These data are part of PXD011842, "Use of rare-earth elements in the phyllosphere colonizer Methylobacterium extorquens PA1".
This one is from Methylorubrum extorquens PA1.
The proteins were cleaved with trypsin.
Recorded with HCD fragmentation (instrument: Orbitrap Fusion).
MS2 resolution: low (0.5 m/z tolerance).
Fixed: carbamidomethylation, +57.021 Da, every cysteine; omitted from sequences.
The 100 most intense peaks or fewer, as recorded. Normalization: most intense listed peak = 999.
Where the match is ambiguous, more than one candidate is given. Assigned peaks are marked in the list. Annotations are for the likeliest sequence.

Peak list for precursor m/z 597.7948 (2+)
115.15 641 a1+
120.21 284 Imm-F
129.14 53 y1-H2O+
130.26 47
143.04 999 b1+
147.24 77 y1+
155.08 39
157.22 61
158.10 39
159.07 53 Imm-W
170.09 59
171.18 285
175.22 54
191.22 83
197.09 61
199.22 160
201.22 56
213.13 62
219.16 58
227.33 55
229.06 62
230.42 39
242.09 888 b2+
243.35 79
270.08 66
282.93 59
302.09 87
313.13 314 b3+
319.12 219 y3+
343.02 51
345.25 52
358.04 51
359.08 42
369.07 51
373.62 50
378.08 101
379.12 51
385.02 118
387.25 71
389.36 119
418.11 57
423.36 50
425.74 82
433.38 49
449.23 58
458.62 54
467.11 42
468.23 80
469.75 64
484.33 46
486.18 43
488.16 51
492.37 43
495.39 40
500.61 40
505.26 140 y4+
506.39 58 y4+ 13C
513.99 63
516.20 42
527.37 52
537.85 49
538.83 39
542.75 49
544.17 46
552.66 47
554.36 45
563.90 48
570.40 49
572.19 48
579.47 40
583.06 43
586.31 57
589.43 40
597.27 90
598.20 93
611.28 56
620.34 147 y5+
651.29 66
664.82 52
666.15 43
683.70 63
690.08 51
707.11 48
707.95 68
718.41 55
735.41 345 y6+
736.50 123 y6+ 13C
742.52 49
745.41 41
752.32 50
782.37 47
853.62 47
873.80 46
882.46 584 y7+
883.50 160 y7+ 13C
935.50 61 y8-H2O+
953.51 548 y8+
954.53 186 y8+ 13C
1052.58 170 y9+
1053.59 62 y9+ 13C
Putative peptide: [Carbamyl]-VVAFDDWTAK
ID confidence: 0.90
Close rivals: n/a
Elemental formula: C55H79N13O17 | Monoisotopic mass: 1193.5717 Da | Bond coverage: 8 of 9 | Order not fixed by the main ion series: T8-A9